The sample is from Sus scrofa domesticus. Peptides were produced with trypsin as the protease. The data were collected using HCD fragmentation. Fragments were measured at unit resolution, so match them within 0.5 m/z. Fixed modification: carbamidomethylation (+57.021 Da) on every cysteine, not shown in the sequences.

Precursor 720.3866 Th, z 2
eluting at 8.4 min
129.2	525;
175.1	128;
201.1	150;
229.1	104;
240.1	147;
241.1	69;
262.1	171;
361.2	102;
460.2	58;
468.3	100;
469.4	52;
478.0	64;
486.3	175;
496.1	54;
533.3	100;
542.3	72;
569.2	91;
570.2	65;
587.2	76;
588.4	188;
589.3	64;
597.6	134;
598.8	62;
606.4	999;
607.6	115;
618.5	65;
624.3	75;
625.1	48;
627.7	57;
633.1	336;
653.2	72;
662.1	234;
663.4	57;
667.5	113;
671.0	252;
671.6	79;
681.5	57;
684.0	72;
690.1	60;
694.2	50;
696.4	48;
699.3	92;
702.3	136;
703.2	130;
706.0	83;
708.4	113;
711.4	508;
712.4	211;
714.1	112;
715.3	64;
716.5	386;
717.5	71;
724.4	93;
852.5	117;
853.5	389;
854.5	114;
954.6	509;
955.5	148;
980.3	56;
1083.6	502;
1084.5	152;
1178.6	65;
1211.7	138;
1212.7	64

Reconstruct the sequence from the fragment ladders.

With m/z 720.3866 and charge 2+, the precursor has a neutral mass of 1438.759 Da.

y series, reading in from the C-terminus, initial value water plus a proton (19.018):
y1 175.1: +156.1 = R
y2 262.1: +87.0 = S
y3 361.2: +99.1 = V
y4 460.2: +99.0 = V
y5 588.4: +128.2 = K/Q
y6 716.5: +128.1 = K/Q
y7 853.5: +137.0 = H
y8 954.6: +101.1 = T
y9 1083.6: +129.0 = E
y10 1211.7: +128.1 = K/Q
Delta (MH+ - last y): 228.1 = possibly D + L/I, or E + V, or M + P, or N + N (order not shown)

Series: b; read from: N-terminus; start: a proton (1.007):
b2 229.1: +228.1 = possibly D + L/I, or E + V, or M + P, or N + N (order not shown)
b4 486.3: +257.2 = possibly A + W, or C(+57.02) + P, or E + K/Q, or R + T (order not shown)
b6 724.4: +238.1 = possibly H + T (order not shown)
b7 852.5: +128.1 = K/Q
b? 1178.6: +326.1 = possibly Y + Y
(MH+ - H2O) less the final b ion: 243.2 = possibly D + K/Q, or E + N, or G + W, or R + S (order not shown)

What the steps support is [gap 228.1](K/Q)ETH(K/Q)(K/Q)VVSR; they leave the rest open.

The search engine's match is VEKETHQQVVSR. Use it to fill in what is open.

Gap 228.1 -> VE (228.111)
The whole peptide comes to 1438.753 Da, against 1438.759 measured.

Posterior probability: 0.99
Ion assignments:
mz,ion
175.1,y1
201.1,a2
229.1,b2
262.1,y2
361.2,y3
460.2,y4
468.3,b4-H2O
478.0,y8++
486.3,b4
533.3,y9-H2O++
542.3,y9++
569.2,b5-H2O
588.4,y5
589.3,y5 13C
597.6,y10-H2O++
606.4,y10++
662.1,y11-H2O++
671.0,y11++
696.4,a6
711.4,parent-H2O++
716.5,y6
717.5,y6 13C
724.4,b6
852.5,b7
853.5,y7
854.5,y7 13C
954.6,y8
955.5,y8 13C
1083.6,y9
1084.5,y9 13C
1178.6,b10
1211.7,y10
1212.7,y10 13C